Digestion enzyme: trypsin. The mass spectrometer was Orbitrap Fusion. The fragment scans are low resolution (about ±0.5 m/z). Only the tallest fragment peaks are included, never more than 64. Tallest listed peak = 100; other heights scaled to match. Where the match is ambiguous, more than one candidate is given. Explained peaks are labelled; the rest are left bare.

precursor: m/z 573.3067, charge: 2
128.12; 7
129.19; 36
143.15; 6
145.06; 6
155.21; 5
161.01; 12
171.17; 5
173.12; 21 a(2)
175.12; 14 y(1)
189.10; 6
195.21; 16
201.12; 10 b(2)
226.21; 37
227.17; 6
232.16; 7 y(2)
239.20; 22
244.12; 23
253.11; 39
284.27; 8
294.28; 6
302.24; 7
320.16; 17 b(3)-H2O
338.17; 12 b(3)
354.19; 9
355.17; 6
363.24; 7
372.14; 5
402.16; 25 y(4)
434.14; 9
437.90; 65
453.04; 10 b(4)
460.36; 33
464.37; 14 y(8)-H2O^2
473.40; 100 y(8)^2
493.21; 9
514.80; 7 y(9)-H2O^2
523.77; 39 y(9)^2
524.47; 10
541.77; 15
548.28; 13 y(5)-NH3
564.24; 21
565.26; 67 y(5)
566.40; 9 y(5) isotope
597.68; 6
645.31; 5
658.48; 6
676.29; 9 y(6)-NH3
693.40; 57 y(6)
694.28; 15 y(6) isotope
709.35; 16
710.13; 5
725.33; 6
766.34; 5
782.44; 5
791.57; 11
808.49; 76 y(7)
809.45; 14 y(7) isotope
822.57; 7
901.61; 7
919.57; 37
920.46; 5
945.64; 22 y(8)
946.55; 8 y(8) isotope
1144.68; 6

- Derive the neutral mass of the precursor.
  Neutral mass: 1144.599 Da; formula: (m/z − 1.00728) × 2.

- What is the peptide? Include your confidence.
  1. VTHDKYGLGR (high, 99%)